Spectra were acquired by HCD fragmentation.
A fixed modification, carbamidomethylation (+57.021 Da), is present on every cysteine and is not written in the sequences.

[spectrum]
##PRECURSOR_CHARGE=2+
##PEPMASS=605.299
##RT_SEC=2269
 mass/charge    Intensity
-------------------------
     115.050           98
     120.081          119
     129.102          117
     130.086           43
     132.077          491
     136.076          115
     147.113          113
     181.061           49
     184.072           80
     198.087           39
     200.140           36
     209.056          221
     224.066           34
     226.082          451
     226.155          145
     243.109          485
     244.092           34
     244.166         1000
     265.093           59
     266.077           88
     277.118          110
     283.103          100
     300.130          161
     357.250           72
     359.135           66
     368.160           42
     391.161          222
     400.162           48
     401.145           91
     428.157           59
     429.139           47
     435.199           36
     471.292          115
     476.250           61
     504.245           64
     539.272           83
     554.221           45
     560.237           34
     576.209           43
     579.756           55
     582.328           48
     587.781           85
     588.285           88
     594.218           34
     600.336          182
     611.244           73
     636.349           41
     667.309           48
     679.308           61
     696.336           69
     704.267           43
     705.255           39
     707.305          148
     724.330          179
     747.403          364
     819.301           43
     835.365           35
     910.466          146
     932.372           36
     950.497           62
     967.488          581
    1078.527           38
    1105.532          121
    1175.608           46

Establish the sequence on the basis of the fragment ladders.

Given a precursor m/z of 605.299 and a charge of 2+, the neutral mass equals 1208.583 Da.

From a start of water plus a proton (19.018), the y ions read from the C-terminal end:
y1 147.113: +128.095 = K
y2 244.166: +97.053 = P
y3 357.250: +113.084 = L/I
y4 471.292: +114.042 = N
y5 600.336: +129.044 = E
y6 747.403: +147.067 = F
y7 910.466: +163.063 = Y
y8 967.488: +57.022 = G
Last y -> MH+ (whole peptide): 242.10 = tentatively N + Q, order unknown

We read the b series from the N-terminus, starting from a proton (1.007):
b2 243.109: +242.102 = tentatively N + Q, order unknown
b3 300.130: +57.021 = G

Partial sequence: [gap 242.102]GYFENLPK. Mass does not tell L from I, so L stands for either.

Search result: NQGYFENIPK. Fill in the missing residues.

242.102 Da is NQ, whose residues add up to 242.102.
The whole peptide comes to 1208.583 Da, against 1208.583 measured.

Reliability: secure, 99%
What each peak is: 120.08 is imm. F, 129.10 is y1-H2O, 130.09 is y1-NH3, 136.08 is imm. Y, 147.11 is y1, 226.08 is b2-NH3, 226.16 is y2-H2O, 243.11 is b2, 244.09 is internal-EN, 244.17 is y2, 277.12 is internal-FE, 283.10 is b3-NH3, 300.13 is b3, 357.25 is y3, 368.16 is internal-GYF, 391.16 is internal-FEN, 471.29 is y4, 504.25 is internal-FENI, 539.27 is y9-H2O^2, 554.22 is internal-YFEN, 582.33 is y5-H2O, 600.34 is y5, 747.40 is y6, 910.47 is y7, 967.49 is y8, 1078.53 is y9-NH3